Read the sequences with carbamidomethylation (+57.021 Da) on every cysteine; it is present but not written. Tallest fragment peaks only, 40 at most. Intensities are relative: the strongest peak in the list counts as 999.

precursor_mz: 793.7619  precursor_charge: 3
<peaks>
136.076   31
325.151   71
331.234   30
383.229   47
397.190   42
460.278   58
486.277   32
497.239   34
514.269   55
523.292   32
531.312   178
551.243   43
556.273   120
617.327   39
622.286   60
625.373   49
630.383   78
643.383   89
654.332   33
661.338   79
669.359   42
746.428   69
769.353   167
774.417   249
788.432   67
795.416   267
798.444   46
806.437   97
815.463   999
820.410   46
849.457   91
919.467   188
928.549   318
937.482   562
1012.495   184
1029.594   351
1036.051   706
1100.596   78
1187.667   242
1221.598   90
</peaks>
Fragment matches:
m/z 136.076: imm. Y
m/z 331.234: y3
m/z 383.229: internal PSVV
m/z 397.190: b4-H2O
m/z 460.278: y4
m/z 486.277: a5
m/z 514.269: b5
m/z 523.292: internal VFLY
m/z 531.312: y5
m/z 630.383: y6
m/z 643.383: internal PSVVFL
m/z 661.338: b6
m/z 746.428: a7
m/z 774.417: b7
m/z 798.444: y8-NH3
m/z 815.463: y8
m/z 919.467: b8-H2O
m/z 928.549: y9
m/z 937.482: b8
m/z 1029.594: y10
m/z 1187.667: y12
Best hit: MPSVVFLYPSASATLGQVAEAIK (confident, 99%)
Mass error: +3.5 ppm
Matched intensity: 62%

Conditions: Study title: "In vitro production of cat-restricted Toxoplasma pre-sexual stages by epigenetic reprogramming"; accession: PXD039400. Species listed for the study: Homo sapiens and Toxoplasma gondii RH. The sample: strain: RH AP2XII-1 mAID / AP2XI-2 mAID; material: infected human foreskin fibroblast cells; genotype: AP2XII-1 and AP2XI-2 conditional double knockdown (auxin-inducible degron); treatment: indole-3-acetic acid (AP2 depletion); time: 48 h; medium: DMEM with 10% fetal bovine serum. The digest was prepared with trypsin. Instrument: Q Exactive HF.